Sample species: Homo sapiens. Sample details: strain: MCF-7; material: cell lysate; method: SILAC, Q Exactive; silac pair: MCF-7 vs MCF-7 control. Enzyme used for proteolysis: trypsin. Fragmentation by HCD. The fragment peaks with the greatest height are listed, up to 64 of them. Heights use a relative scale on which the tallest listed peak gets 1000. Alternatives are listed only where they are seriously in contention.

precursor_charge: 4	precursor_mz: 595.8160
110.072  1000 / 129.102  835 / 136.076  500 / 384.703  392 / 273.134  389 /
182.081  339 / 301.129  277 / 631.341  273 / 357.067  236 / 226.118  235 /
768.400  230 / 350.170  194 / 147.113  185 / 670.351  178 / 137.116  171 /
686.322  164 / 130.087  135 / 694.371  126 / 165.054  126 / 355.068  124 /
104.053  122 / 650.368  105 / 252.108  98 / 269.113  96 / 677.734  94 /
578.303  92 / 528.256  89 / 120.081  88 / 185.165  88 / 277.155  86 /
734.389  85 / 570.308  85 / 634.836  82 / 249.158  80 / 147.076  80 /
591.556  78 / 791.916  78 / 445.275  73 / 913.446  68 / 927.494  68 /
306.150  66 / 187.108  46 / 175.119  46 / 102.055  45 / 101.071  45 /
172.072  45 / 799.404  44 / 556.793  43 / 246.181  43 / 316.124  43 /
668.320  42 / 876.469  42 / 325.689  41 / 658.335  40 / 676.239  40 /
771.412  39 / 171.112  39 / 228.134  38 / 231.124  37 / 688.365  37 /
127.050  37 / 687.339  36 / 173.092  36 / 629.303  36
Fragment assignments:
- y1 +K, 147.113
- y2 +V, 246.181
- y4 +AQ, 445.275
- y6 +GE, 631.341
- y7 +H, 768.400
- y7^2, 384.703
- y11^2, 570.308
- y12^2 +E, 634.836
- y13^2 +A, 670.351
- y14^2 +K, 734.389
- y17^2 +GLN, 876.469
- b2 +HY, 301.129
- b5 +GGL, 528.256
- b6 +T, 629.303
- b7 +G, 686.322
- b8 +L, 799.404
- b9 +N, 913.446
- b11^2 +KA, 556.793
- y1-H2O, 129.102
- y1-NH3, 130.087
- b6-H2O^2, 306.150
- b7-H2O, 668.320
- a2, 273.134
- a8, 771.412
- precursor-NH3^4, 591.556
- internal-GL, 171.112
- internal-TA, 173.092
- internal-LN, 228.134
- immonium Q, 101.071
- immonium E, 102.055
- immonium H, 110.072
- immonium Y, 136.076
ID: HYGGLTGLNKAETAAKHGEAQVK
P(correct): 99%
Elemental formula: C103H166N32O33
Explained intensity: 64%
Bond coverage: 14 of 22
Residues the ladder does not order: H1-Y2, G3-L5, T13-K16, G18-E19, A20-Q21